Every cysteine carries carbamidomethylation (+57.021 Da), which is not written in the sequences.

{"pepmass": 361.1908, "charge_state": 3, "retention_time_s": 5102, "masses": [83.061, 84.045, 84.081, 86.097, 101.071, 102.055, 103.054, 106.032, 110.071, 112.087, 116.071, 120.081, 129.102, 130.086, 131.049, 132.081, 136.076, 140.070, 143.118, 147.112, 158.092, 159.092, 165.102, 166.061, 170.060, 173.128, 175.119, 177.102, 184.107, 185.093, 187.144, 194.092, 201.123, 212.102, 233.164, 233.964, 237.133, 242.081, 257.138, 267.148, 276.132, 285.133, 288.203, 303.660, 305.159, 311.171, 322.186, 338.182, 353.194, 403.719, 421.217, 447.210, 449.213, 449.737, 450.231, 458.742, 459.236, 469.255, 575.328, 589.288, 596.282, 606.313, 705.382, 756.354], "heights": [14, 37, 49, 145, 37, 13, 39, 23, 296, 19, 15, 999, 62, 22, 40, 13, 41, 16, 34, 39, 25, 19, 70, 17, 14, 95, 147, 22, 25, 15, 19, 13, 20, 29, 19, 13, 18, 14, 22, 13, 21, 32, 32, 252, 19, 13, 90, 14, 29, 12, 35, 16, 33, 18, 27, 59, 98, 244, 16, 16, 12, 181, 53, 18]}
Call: FQTVHFFR
Conf.: almost certain
Molecular formula: C53H72N14O11; Calculated monoisotopic mass: 1080.5505 Da; Mass error: +0.1 ppm; Source protein: Glyoxalase domain-containing protein 4 (Glod4, Q9CPV4); Position in protein: 17-24; Species: Mus musculus; Stretches of unproven order: F1-Q2
Marked peaks: 175.119: y1; 322.186: y2; 469.255: y3; 606.313: y4; 303.660: y4++; 705.382: y5; 353.194: y5++; 403.719: y6++; 276.132: b2; 158.092: y1-NH3; 305.159: y2-NH3; 589.288: y4-NH3; 458.742: y7-H2O++; 459.236: y7-NH3++; 596.282: b5-NH3; 173.128: TV-CO internal; 201.123: TV internal; 237.133: VH internal; 257.138: HF-CO internal; 285.133: HF internal; 338.182: TVH internal; 84.045: Imm-Q-NH3; 101.071: Imm-Q; 110.071: Imm-H; 112.087: Imm-R-NH3; 120.081: Imm-F

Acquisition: The sample under study is from Mus musculus. Conditions of this sample: genotype: wild type. Proteins were digested with trypsin. How were the spectra acquired? On Q Exactive Plus, using HCD.